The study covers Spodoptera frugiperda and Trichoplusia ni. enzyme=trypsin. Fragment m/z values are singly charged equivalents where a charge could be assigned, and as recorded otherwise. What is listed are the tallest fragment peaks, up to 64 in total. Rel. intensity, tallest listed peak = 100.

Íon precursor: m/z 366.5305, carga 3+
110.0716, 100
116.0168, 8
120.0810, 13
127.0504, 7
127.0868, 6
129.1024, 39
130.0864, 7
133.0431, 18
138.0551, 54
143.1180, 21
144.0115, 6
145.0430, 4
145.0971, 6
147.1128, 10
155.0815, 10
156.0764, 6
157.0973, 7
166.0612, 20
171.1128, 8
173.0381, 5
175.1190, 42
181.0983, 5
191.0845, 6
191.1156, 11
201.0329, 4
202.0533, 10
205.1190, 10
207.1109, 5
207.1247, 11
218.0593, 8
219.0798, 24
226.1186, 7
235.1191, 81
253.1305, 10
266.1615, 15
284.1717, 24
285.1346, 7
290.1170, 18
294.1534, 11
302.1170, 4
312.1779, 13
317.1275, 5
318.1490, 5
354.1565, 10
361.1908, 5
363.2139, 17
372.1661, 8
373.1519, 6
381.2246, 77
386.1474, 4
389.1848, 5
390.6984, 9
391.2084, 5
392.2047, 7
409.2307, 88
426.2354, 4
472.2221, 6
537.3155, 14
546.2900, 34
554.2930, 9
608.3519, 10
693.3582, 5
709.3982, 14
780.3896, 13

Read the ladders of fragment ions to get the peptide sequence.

Precursor m/z 366.5305, charge 3+, neutral mass 1096.570 Da.

y series, C-terminal end first, starting from the mass of water plus a proton (19.018):
y1 147.1128: +128.0950 = K
y2 284.1717: +137.0589 = H
y3 381.2246: +97.0529 = P
y(n) 537.3155: +156.0909 = maybe R, or G + V; order not shown
y(n) 608.3519: +71.0364 = A
y(n) 709.3982: +101.0463 = T
MH+ exceeds the last y ion by 388.18, corresponding to unidentified residues

b series | from N-terminus | start H+ (1.007):
b2 219.0798: +218.0725 = maybe A + M(+15.99), or M + S; order not shown
b3 290.1170: +71.0372 = A
b4 389.1848: +99.0678 = V

Putting the steps together: <218.0725>AVTA<156.0909>PHK. This is not a full sequence.

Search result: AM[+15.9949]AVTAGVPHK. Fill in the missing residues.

- AM[+15.9949]: calculated 218.073, observed 218.0725
- GV: calculated 156.090, observed 156.0909
Total: 1096.570 Da calculated, 1096.570 Da from the precursor.

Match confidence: 99%
What each peak is:
110.0716 immonium H
381.2246 y3
129.1024 y1-18
219.0798 b2
284.1717 y2
290.1170 b3
363.2139 y3-18
266.1615 y2-18
537.3155 y5
709.3982 y7
191.1156 y3^2
608.3519 y6
147.1128 y1
155.0815 b2-64
554.2930 b7-64
130.0864 y1-17
226.1186 b3-64
472.2221 b5-18
191.0845 a2
318.1490 internal M[+15.9949]AV
361.1908 a4
391.2084 internal GVPH
389.1848 b4
426.2354 b5-64